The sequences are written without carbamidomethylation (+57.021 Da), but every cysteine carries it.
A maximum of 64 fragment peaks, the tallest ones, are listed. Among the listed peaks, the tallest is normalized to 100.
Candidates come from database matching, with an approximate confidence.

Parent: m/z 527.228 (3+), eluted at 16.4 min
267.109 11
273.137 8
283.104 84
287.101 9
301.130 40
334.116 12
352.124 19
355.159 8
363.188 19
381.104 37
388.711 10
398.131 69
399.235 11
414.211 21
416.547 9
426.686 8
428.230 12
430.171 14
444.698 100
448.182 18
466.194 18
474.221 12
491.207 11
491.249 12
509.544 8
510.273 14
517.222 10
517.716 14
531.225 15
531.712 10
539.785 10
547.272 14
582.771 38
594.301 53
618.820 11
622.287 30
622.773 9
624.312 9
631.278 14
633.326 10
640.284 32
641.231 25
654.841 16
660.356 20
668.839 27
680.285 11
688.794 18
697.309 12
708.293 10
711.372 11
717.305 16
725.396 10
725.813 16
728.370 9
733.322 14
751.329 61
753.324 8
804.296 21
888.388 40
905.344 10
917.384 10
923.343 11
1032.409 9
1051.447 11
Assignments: 363.188 (y3), 491.249 (y4), 622.287 (y5), 751.329 (y6), 888.388 (y7), 444.698 (y7 2+), 1051.447 (y8), 582.771 (y9 2+), 640.284 (y10 2+), 697.309 (y11 2+), 725.813 (y12 2+), 474.221 (y4-NH3), 733.322 (y6-H2O), 517.222 (y8-H2O 2+), 517.716 (y8-NH3 2+), 631.278 (y10-H2O 2+), 688.794 (y11-NH3 2+), 717.305 (y12-NH3 2+), 283.104 (b3-H2O), 398.131 (b4-H2O), 267.109 (internal HE), 273.137 (internal YH-CO), 287.101 (internal GND), 301.130 (internal YH), 414.211 (internal LYH), 430.171 (internal YHE)
Peptide call: EGNDLYHEMQDTK
Confidence: 99%
Mods: none
Formula: C65H98N18O26S
Calculated mass: 1578.6620 Da
Bonds covered: 10 of 12
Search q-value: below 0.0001
Protein: ATP synthase subunit beta (atpD, Q1CX36)
Location: 196-208
Measured neutral mass: 1578.662 Da
Stretches of unproven order: D11-K13

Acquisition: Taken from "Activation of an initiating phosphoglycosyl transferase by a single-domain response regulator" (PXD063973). The sample comes from Myxococcus xanthus DK 1622. Conditions of this sample: strain: DK1622 background; material: cells. Protease used: trypsin. Acquired on Orbitrap Exploris 480 with HCD.